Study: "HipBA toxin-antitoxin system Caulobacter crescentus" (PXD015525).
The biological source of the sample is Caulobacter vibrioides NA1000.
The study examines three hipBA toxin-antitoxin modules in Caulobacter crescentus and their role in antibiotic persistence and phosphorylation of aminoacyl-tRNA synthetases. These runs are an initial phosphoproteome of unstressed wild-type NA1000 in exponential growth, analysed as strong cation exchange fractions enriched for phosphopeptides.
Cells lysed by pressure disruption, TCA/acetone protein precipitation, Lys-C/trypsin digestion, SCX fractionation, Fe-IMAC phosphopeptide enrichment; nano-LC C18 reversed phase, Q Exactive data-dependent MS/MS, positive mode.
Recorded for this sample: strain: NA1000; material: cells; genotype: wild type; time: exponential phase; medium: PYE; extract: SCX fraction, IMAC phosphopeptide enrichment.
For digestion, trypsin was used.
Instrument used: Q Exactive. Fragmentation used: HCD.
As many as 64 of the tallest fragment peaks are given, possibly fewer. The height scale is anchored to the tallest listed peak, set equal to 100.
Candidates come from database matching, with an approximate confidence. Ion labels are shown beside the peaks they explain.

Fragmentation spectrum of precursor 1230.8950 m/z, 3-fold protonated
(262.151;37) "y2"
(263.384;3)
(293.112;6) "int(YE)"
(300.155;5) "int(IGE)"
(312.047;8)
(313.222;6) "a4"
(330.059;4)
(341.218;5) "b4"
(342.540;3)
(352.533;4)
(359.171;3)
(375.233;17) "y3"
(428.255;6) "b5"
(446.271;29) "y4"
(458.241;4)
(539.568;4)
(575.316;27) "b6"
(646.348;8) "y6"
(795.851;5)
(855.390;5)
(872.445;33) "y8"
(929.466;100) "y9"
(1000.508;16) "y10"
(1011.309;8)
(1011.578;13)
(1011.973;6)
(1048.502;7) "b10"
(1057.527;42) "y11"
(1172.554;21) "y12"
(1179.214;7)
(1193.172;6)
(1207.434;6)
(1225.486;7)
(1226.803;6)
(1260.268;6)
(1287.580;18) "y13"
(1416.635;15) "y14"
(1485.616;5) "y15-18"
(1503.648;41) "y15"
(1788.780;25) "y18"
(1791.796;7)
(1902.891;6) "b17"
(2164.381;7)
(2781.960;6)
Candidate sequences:
1. AAVVSFTDQESYYEAQIGEVSEDDGAGPEAEALSR, probability 99%
Modified residues: none; Calculated monoisotopic mass: 3689.6493 Da; Error: +3.8 ppm; Bonds covered: 17 of 34; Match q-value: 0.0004; From protein: Lon protease (lon, B8GX12); Position in protein: 94-128; Species: Caulobacter vibrioides; Observed mass: 3689.663 Da; Order not shown by the fragments: A1-V4, T7-E10, S11-I17, G18-V20, P28-E29, A30-E31, S34-R35